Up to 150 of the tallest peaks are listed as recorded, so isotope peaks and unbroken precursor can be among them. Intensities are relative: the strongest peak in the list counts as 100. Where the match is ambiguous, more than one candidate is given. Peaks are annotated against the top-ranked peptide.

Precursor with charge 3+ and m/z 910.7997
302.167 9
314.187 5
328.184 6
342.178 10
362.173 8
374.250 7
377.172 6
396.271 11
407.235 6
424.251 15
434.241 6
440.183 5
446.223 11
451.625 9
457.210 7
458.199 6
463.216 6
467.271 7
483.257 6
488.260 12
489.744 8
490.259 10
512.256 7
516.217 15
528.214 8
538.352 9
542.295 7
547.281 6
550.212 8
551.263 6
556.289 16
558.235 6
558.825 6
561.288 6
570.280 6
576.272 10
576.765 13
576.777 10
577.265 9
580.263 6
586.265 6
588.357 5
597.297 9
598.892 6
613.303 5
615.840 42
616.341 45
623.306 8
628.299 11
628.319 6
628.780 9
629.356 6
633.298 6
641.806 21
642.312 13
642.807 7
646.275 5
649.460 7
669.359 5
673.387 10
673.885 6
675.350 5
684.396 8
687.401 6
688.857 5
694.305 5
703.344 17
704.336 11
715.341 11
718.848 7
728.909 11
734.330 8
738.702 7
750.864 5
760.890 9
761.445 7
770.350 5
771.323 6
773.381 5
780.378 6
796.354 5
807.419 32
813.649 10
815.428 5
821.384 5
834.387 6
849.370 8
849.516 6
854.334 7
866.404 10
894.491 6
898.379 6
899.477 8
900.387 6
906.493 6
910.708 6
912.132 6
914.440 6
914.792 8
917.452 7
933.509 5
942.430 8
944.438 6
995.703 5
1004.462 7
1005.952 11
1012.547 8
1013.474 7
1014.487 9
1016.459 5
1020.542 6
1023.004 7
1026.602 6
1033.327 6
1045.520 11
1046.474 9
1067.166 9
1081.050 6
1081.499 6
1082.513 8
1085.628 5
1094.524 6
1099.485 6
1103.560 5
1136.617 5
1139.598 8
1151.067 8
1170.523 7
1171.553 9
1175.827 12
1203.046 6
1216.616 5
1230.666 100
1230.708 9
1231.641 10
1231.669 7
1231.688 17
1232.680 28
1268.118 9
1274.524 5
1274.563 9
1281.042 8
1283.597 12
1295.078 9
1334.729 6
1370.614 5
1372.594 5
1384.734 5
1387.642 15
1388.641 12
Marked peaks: 314.19 [a3], 342.18 [b3], 362.17 [int(DVF)], 440.18 [b4-NH3], 457.21 [b4], 547.28 [y5], 615.84 [y11²⁺], 616.34 [y11²⁺ iso1], 675.35 [a6], 703.34 [b6], 807.42 [y7], 849.37 [b7-NH3], 866.40 [b7], 906.49 [y8], 1013.47 [b8], 1020.54 [y9], 1082.51 [b9-H2O], 1230.67 [y11], 1231.67 [y11 iso1], 1274.56 [b10], 1370.61 [b11-NH3], 1387.64 [b11], 1388.64 [b11 iso1]
Candidates:
- NNIDVFYFSC[+71.0371]LIPLNVLFVEDGK: 90%
Modified residues: propionamide on C10
Monoisotopic mass: 2729.3775 Da
Matched intensity: 27%
Source protein: AP-2 complex subunit beta (AP2B1, P63010)
Taxon: Homo sapiens
Order not shown by the fragments: N1-I3, V5-F6, S9-C10, P13-L14, L17-F18, V19-K23

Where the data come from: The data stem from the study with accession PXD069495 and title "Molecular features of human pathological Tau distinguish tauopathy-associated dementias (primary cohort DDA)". Sample species: Homo sapiens. Proteolytic enzyme: trypsin. Mass spectrometer: timsTOF Pro.